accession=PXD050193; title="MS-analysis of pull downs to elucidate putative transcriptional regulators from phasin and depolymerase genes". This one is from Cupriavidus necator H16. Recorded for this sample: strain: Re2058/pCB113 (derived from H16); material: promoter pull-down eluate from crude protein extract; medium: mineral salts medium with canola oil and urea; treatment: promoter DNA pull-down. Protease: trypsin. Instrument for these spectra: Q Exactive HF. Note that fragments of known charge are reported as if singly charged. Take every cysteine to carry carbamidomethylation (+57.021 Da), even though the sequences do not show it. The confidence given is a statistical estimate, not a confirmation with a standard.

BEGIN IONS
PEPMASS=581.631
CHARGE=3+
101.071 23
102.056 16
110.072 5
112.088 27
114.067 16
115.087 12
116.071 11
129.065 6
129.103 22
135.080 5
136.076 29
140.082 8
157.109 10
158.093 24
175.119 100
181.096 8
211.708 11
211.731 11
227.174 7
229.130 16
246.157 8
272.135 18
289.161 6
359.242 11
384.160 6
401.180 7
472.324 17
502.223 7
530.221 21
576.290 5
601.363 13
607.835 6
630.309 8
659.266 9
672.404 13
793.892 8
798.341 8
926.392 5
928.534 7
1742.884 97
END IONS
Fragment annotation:
mz,ion
175.119,y1
246.157,y2
359.242,y3
472.324,y4
601.363,y5
672.404,y6
928.534,y8
793.892,y13(2+)
272.135,b2
401.180,b3
530.221,b4
659.266,b5
157.109,y1-18
158.093,y1-17
229.130,y2-17
798.341,b6-17
926.392,b7-17
1742.884,precursor
227.174,LL internal
101.071,immonium Q
102.056,immonium E
112.088,immonium R-17
Peptide: RDEEERQQAELLAR
Certainty: 99%
Calculated mass: 1741.8707 Da
Bond coverage: 12 of 13
Neutral mass: 1741.871 Da